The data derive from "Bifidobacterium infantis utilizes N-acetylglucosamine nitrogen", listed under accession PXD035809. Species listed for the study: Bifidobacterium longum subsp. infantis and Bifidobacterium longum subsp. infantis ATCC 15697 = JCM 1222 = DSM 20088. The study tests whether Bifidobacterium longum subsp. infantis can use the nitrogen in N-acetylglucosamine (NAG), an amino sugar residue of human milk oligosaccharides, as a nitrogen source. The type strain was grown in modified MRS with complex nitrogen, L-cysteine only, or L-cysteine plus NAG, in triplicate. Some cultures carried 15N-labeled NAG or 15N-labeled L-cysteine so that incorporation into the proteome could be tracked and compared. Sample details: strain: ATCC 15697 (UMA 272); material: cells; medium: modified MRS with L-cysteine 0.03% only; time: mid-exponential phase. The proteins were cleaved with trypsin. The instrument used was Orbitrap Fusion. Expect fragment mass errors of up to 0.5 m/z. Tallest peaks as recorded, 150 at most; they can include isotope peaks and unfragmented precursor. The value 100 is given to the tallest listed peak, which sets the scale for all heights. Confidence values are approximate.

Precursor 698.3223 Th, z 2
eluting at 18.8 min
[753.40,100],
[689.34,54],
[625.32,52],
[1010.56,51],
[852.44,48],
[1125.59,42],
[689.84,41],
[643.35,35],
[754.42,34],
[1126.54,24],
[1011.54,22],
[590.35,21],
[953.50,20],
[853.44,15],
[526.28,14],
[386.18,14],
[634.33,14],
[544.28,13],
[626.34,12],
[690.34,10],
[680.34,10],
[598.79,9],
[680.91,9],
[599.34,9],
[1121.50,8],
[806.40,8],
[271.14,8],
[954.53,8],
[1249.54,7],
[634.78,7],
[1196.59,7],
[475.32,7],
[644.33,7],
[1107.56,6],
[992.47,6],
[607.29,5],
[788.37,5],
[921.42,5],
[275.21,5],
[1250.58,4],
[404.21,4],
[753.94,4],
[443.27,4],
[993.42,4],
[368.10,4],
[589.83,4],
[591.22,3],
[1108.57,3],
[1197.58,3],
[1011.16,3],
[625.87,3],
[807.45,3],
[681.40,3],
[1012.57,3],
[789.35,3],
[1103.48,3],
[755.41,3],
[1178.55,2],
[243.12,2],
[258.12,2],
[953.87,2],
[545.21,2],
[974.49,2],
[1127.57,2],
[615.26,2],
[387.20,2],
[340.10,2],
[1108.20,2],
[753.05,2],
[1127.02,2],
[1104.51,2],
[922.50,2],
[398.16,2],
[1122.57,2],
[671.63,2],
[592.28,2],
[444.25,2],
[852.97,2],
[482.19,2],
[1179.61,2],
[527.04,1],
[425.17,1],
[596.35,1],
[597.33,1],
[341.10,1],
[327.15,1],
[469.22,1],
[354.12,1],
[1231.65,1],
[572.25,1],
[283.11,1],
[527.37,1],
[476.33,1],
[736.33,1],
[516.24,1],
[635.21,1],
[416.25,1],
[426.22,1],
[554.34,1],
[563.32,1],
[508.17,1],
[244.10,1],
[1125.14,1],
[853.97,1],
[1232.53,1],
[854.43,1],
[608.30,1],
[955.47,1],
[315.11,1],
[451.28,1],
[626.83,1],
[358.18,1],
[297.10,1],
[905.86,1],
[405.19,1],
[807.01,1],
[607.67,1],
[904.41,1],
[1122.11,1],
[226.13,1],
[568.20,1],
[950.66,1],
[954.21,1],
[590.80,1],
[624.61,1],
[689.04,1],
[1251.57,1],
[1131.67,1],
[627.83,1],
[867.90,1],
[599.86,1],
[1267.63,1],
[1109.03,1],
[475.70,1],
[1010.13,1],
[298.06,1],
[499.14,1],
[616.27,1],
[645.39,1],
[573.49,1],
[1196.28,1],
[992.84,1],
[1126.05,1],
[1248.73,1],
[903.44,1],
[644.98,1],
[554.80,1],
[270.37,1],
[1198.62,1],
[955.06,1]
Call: GAAADGTVYDAEGAK
P(correct): 0.99
Not ruled out: none close
Chemical formula: C58H90N16O24 | Calculated mass: 1394.6314 Da | Error: -1.0 ppm | Explained intensity: 63% | Bond coverage: 12 of 14 | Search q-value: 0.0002 | Protein match: Large ribosomal subunit protein uL10 (rplJ, B7GNG9) | Location: 107-121 | Species: Bifidobacterium longum | Precursor neutral mass: 1394.630 Da | Order not fixed by the main ion series: G1-A2, G13-A14
Peak identities: a4 (243.12), y3-NH3 (258.12), b4 (271.14), y3 (275.21), b5-H2O (368.10), b5 (386.18), y4 (404.21), y4 isotope (405.19), b6 (443.27), b6 isotope (444.25), y5 (475.32), b7-H2O (526.28), b7 (544.28), b7 isotope (545.21), y6 (590.35), y12++ (598.79), b8-H2O or y13-H2O++ (625.32), y13++ (634.33), b8 (643.35), b8 isotope (644.33), precursor-H2O++ (689.34), y7 (753.40), b9-H2O (788.37), b9-H2O isotope (789.35), b9 (806.40), y8 (852.44), b10 (921.42), b10 isotope (922.50), y9 (953.50), b11-H2O (974.49), y10 (1010.56), b12-H2O (1103.48), b12-H2O isotope (1104.51), y11-H2O (1107.56), b12 (1121.50), y11 (1125.59), y12 (1196.59), y12 isotope (1197.58), b14 (1249.54)